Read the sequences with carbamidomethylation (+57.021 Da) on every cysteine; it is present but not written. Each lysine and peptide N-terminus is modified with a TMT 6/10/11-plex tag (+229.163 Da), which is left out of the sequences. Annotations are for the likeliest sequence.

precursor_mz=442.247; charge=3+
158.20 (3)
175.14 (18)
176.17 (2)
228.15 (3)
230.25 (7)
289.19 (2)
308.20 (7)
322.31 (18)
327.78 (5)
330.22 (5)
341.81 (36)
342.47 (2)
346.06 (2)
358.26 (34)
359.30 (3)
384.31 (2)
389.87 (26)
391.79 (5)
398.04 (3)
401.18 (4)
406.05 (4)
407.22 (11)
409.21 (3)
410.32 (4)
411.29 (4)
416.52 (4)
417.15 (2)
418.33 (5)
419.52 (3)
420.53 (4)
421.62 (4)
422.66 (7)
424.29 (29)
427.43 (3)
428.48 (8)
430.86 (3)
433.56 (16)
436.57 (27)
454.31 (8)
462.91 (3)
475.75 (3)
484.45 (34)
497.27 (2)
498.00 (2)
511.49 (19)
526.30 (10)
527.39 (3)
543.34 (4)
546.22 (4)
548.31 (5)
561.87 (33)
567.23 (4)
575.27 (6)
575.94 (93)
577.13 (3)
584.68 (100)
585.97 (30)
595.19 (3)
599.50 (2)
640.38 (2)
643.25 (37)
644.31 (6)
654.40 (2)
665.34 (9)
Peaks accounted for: 175.14: y1 | 418.33: y3 | 546.22: y4 | 643.25: y5 | 322.31: y5^2 | 484.45: y8^2 | 358.26: b1 | 526.30: b3 | 341.81: b4^2 | 511.49: b7^2 | 575.94: b8^2 | 436.57: parent-18^3 | 359.30: b1+i | 527.39: b3+i | 644.31: y5+i
Candidates, best first: {"QPARPQNER": "very high"}
Modified residues: only the fixed ones; Molecular formula: C52[13C]4H94N19[15N]O17; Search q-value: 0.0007; Protein match: Phosphofurin acidic cluster sorting protein 2 (Pacs2, Q3V3Q7); Organism: Mus musculus; Observed mass: 1323.719 Da

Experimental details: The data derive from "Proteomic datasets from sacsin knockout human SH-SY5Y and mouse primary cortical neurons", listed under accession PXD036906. The sample was taken from Mus musculus. Digested with trypsin. The experiment used CID for fragmentation. Low-resolution MS/MS; allow 0.5 m/z on fragment masses.